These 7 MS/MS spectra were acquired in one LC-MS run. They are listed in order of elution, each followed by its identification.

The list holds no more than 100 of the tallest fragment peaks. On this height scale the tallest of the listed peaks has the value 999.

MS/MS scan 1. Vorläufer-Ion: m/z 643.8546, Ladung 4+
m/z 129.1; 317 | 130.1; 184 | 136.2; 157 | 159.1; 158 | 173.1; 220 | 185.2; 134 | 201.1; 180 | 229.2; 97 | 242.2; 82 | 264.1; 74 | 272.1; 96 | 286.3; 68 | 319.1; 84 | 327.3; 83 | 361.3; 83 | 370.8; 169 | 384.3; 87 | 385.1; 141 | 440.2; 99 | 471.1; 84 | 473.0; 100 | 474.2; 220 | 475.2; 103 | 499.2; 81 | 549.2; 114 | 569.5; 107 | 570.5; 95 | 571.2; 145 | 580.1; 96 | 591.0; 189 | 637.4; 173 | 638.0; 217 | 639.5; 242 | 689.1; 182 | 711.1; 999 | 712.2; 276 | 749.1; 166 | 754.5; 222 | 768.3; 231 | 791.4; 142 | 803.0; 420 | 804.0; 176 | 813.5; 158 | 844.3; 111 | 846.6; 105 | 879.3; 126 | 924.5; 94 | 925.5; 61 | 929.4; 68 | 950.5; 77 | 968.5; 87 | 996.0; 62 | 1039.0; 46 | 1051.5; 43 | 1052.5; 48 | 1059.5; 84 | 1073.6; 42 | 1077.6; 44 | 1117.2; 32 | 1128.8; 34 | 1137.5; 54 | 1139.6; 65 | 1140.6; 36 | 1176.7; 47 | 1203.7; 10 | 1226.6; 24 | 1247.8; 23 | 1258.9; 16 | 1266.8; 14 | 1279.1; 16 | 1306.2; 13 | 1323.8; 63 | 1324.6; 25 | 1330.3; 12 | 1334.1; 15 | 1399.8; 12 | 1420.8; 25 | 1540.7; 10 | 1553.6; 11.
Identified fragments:
mz,ion
711.1,y13++
803.0,y15++
639.5,precursor-H2O++++
768.3,b8
754.5,y14++
173.1,a2
474.2,y4
201.1,b2
813.5,b17-H2O++
571.2,y5
791.4,y23+++
846.6,y16++
968.5,b10
361.3,y3
950.5,b10-H2O
929.4,y8
1139.6,y10
1323.8,y12
1039.0,y20++
1140.6,y10 13C
1420.8,y13
1324.6,y12 13C
1226.6,y11
Putative peptide: LSPAKSPSLSPSPPSPIEKTPLGER (99%)
Modifications: none
Formula: C114H190N30O37
Matched intensity: 43%
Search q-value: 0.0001
Species: Mus musculus
Order not fixed by the main ion series: L1-S2, P3-K5, S6-S8, P16-I17, E18-T20, G23-R25

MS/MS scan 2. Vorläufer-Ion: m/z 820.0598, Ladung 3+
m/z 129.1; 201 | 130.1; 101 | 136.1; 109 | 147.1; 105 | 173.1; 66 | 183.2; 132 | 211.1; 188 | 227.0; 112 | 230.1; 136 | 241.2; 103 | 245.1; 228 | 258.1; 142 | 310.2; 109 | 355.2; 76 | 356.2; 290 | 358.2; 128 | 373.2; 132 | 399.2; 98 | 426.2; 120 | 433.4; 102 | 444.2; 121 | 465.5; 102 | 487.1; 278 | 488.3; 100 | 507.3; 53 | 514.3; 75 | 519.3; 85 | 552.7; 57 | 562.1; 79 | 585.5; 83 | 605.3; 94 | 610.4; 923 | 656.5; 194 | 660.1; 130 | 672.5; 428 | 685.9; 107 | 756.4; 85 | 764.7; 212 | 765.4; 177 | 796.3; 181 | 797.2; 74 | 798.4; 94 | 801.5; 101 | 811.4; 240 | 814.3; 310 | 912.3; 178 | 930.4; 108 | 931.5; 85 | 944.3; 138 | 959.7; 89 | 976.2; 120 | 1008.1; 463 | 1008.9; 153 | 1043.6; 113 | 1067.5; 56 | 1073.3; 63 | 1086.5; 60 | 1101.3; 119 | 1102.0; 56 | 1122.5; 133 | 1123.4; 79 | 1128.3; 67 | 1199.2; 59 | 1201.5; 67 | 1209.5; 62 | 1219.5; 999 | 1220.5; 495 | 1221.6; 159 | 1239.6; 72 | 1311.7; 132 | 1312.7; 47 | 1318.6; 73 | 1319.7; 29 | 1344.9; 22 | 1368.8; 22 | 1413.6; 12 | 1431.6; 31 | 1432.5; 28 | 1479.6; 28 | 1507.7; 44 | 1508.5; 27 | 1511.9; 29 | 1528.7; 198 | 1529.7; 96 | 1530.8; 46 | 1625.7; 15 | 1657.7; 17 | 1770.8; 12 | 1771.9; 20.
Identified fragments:
mz,ion
1219.5,y11
610.4,y11++
1220.5,y11 13C
1008.1,y18++
672.5,y18+++
814.3,precursor-H2O+++
356.2,b3-NH3
764.7,y14++
129.1,y1-H2O
1528.7,y14
912.3,b8-H2O or b16++
258.1,b2 or y2-H2O
230.1,a2
1122.5,y10
373.2,b3
660.1,y12++ or b12-H2O++
444.2,b4
426.2,b4-H2O
976.2,b17++ or y9-NH3
1101.3,y20++
1043.6,y19++
930.4,b8
147.1,y1
801.5,b7
1529.7,y14 13C
959.7,y17++
355.2,b3-H2O
514.3,b9++
1239.6,b11
1201.5,y11-H2O
507.3,y5
1431.6,y13
1432.5,y13 13C
1657.7,y15
1770.8,y16
Putative peptide: QEDAPM[Oxidation]IEPLVPEETKQSSGEK (99%)
Modifications: oxidation on M6
Formula: C103H168N26O41S
Matched intensity: 58%
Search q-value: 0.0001
Species: Mus musculus
Order not fixed by the main ion series: Q1-E2, L10-V11, E13-Q17, S18-E21

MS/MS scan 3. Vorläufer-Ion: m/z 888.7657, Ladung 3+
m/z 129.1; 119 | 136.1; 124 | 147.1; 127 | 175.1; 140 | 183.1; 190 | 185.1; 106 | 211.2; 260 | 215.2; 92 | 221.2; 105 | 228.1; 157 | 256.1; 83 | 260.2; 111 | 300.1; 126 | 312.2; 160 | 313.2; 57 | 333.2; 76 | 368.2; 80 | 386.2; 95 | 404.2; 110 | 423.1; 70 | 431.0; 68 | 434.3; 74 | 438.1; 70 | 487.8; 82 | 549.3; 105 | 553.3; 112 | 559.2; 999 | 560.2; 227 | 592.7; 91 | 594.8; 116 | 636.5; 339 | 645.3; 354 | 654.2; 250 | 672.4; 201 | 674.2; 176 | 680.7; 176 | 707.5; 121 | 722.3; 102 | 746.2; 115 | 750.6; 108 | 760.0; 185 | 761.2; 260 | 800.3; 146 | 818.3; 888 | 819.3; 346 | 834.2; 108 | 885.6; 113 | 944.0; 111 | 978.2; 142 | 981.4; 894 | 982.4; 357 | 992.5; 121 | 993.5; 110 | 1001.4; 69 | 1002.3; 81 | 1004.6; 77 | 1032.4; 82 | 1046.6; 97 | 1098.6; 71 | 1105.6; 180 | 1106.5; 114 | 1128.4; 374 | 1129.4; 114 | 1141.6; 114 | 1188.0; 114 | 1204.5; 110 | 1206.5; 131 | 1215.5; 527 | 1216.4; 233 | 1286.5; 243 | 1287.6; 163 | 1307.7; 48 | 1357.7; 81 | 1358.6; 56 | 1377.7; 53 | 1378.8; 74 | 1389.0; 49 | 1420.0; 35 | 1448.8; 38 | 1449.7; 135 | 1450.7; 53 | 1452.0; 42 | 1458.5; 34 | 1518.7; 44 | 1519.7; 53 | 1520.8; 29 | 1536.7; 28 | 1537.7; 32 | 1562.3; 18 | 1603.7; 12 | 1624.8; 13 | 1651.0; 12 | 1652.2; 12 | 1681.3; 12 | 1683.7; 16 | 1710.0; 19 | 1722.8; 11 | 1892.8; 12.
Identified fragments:
mz,ion
559.2,y5
981.4,y9
818.3,y8
1215.5,y11
1128.4,y10
982.4,y9 13C
645.3,b14-H2O++
819.3,y8 13C
761.2,y7
654.2,b7 or b14++
1286.5,y12
1216.4,y11 13C
560.2,y5 13C
760.0,b17-H2O++
1105.6,b12
674.2,y6
1287.6,y12 13C
800.3,y8-H2O
175.1,b2
1449.7,b16
1206.5,b13
147.1,y1
136.1,Imm-Y
992.5,b11
129.1,y1-H2O
594.8,b13-H2O++
1129.4,y10 13C
1106.5,b12 13C
553.3,b12++
260.2,y2
404.2,b5
386.2,b5-H2O
1357.7,y13
333.2,b4
1378.8,b15
1358.6,y13 13C
1450.7,b16 13C
1307.7,b14
1518.7,b17-H2O
1458.5,y14
1537.7,b17 13C
1536.7,b17
1683.7,b18
Putative peptide: SSASAIHPPGSLTTAASFYGSDPSDLK (99%)
Modifications: none
Formula: C116H178N30O42
Matched intensity: 65%
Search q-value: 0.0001
Species: Mus musculus
Order not fixed by the main ion series: A3-S4, I6-S11, P23-D25

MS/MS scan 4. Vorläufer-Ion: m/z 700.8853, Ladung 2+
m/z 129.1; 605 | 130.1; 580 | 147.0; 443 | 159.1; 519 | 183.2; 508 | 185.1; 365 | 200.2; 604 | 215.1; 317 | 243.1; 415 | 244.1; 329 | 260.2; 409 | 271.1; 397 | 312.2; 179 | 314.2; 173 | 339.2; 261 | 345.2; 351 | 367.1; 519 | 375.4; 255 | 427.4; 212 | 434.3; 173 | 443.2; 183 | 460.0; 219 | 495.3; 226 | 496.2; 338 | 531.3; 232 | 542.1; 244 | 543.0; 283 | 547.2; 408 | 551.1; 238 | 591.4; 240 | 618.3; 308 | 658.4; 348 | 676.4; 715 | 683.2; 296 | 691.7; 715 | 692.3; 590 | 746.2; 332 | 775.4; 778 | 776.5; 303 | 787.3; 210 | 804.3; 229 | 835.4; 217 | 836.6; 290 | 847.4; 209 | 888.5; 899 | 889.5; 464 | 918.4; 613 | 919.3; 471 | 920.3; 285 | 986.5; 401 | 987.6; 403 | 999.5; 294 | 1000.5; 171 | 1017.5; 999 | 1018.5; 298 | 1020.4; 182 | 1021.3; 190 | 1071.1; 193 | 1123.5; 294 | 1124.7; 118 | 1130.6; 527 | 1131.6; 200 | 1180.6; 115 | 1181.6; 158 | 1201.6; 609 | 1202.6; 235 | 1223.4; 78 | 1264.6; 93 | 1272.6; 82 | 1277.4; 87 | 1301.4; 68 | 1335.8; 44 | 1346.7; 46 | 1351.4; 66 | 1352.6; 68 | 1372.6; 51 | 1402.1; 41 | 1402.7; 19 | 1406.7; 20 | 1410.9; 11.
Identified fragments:
mz,ion
1017.5,y9
888.5,y8
775.4,y7
691.7,precursor-H2O++
676.4,y6
1201.6,y11
129.1,y1-H2O
200.2,b2
1130.6,y10
367.1,b4-NH3
183.2,b2-NH3
889.5,y8 13C
147.0,y1
243.1,a3
260.2,y2
547.2,y5
271.1,b3
496.2,b5-NH3
776.5,y7 13C
1018.5,y9 13C
999.5,y9-H2O
1123.5,b11-H2O
375.4,y3
1202.6,y11 13C
495.3,b5-H2O
1131.6,y10 13C
1124.7,b11-H2O 13C
1272.6,y12
Putative peptide: QAALELVEATDLK (99%)
Modifications: none
Formula: C61H105N15O22
Matched intensity: 51%
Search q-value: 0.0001
Species: Mus musculus
Order not fixed by the main ion series: A9-T10

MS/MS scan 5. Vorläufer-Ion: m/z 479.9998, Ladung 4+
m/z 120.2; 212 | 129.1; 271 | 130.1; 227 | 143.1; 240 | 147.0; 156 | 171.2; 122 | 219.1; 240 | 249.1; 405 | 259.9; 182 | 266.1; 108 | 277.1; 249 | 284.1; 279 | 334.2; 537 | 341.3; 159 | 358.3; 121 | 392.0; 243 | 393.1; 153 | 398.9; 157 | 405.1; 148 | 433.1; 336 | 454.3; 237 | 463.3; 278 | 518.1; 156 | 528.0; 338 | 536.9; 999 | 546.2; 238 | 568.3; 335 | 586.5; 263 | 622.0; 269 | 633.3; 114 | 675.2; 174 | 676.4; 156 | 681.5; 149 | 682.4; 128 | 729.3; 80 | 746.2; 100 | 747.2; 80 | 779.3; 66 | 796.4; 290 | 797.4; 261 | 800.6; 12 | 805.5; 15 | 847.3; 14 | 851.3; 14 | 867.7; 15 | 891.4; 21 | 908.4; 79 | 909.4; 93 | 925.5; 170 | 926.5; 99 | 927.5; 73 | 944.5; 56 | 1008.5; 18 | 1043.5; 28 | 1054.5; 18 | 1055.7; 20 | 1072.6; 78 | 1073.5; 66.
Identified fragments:
mz,ion
536.9,y9++
334.2,b3
433.1,b4
568.3,y5
796.4,y7
284.1,y2
463.3,y8++
129.1,y1-H2O
622.0,y11++
586.5,y10++
546.2,b5
454.3,y8-H2O++
120.2,Imm-F
675.2,b6 or b12++
925.5,y8
341.3,y6++
398.9,y7++
147.0,y1
681.5,y6
405.1,a4
358.3,y9+++
266.1,y2-H2O
746.2,b7
926.5,y8 13C
908.4,y8-NH3
1072.6,y9
779.3,y7-NH3
1073.5,y9 13C
Putative peptide: ADM[Oxidation]VIEAVFEDLGVKHK (99%)
Modifications: oxidation on M3
Formula: C85H137N21O27S
Matched intensity: 63%
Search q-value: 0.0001
Species: Mus musculus
Order not fixed by the main ion series: A1-M3, G13-K15

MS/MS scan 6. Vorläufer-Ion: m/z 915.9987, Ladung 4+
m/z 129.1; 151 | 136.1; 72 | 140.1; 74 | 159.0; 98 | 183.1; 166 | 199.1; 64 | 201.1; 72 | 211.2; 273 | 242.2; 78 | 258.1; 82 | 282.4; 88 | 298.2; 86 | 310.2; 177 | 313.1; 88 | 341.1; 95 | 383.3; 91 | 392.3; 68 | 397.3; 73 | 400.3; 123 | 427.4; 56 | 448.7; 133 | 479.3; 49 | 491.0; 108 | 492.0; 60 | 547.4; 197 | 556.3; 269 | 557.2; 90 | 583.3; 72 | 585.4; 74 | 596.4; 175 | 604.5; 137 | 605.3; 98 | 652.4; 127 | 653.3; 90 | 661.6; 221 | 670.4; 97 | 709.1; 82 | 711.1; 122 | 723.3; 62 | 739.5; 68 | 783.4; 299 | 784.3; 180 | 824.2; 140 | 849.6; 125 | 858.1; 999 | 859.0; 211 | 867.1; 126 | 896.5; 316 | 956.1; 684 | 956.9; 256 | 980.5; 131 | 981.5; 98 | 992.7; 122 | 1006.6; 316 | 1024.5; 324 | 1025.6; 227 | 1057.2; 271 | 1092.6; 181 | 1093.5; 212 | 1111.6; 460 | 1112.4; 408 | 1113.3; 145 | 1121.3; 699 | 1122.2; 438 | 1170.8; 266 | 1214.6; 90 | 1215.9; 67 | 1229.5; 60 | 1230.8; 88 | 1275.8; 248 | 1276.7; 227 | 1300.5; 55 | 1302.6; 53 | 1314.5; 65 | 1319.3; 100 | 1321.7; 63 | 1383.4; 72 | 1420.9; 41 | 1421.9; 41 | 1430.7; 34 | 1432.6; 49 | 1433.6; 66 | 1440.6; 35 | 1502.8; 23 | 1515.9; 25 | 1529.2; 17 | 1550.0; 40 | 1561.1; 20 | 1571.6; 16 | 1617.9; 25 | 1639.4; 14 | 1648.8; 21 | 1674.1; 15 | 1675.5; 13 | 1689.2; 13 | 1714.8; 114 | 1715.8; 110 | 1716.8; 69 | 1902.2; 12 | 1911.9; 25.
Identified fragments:
mz,ion
858.1,y16++
1121.3,y22++
956.1,y18++
1111.6,b10
1112.4,b10 13C
1024.5,b9
1006.6,y19++
896.5,b8
783.4,b7
1057.2,y20++
556.3,b10++
1170.8,y23++
1275.8,y25++
1025.6,b9 13C
661.6,b12++
1093.5,b10-H2O
1092.6,y21++
784.3,b7 13C
129.1,a1 or y1-H2O
448.7,b8++
980.5,y9
652.4,b6-H2O or b12-H2O++
867.1,b17-H2O++
400.3,y3
711.1,b13++
1714.8,y16
1715.8,y16 13C
491.0,y9++
1319.3,y26++
981.5,y9 13C
670.4,b6
383.3,y3-NH3 or b7-H2O++
1214.6,y11
585.4,y5
583.3,b5
1383.4,y27++
739.5,b14++
392.3,b7++
1321.7,b12
1432.6,y13
1420.9,b13
1421.9,b13 13C
1430.7,y28-H2O++
1617.9,y15
Putative peptide: RQANISLLQSPLVGATTPVPGQSMFSPANIGQPRK (99%)
Modifications: none
Formula: C160H266N48O48S
Matched intensity: 63%
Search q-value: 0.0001
Species: Mus musculus
Order not fixed by the main ion series: R1-I5, P11-L12, P18-V19, G21-Q22, S23-M24, F25-S26, P27-I30, G31-Q32, P33-K35

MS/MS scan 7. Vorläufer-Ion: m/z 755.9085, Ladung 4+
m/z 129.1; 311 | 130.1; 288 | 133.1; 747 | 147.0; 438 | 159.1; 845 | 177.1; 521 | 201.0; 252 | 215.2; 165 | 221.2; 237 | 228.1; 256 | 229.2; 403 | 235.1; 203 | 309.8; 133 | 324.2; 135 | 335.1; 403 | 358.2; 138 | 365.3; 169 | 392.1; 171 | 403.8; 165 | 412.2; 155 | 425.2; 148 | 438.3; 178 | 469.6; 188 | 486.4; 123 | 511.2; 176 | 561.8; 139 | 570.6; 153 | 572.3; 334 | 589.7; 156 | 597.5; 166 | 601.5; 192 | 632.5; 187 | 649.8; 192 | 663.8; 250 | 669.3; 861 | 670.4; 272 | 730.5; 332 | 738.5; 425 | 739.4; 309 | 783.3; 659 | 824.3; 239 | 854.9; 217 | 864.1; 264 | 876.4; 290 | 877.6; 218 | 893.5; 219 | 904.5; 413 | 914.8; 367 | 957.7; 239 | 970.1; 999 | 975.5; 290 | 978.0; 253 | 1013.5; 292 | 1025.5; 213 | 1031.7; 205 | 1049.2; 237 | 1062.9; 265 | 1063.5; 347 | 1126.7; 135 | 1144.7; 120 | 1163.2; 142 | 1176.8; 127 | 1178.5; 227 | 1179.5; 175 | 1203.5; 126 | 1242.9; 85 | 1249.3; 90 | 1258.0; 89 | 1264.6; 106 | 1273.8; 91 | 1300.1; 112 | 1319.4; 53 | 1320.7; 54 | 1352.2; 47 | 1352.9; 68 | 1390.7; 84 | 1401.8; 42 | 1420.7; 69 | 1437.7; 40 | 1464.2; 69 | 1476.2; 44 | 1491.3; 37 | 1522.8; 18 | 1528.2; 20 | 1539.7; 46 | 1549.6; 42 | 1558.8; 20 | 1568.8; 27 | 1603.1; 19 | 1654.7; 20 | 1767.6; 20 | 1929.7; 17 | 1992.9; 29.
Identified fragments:
mz,ion
970.1,b18++
669.3,y7
159.1,Imm-W
783.3,y8
147.0,y1
904.5,b17-H2O++
335.1,y7++
1063.5,b19++
572.3,y6
670.4,y7 13C
864.1,b16++
1178.5,y11-NH3
854.9,b16-H2O++
1179.5,y11-NH3 13C
392.1,y8++
1176.8,b21++
1300.1,b24-H2O++
1264.6,b23-H2O++
1273.8,b23++
1352.9,b25++
Putative peptide: KEVADLSM[Oxidation]GDLLLHTSVIWLNPPASLGK (90%)
Modifications: oxidation on M8
Formula: C136H222N34O41S
Matched intensity: 36%
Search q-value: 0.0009
Species: Mus musculus
Order not fixed by the main ion series: K1-S16, V17-I18, A24-S25, L26-G27

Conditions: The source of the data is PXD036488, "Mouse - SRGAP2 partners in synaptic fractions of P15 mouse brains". organism=Mus musculus. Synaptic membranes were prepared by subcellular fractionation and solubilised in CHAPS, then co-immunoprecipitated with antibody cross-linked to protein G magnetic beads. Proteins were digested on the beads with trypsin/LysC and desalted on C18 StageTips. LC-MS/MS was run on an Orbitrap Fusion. Conditions of this sample: strain: Swiss; material: brain synaptic membrane fraction; time: postnatal day 15; extract: co-immunoprecipitation, on-bead tryptic digest. Proteolysis: trypsin. The peptide ions were fragmented by HCD; the mass spectrometer was Orbitrap Fusion. Fragment masses are of low resolution, good to about 0.5 m/z.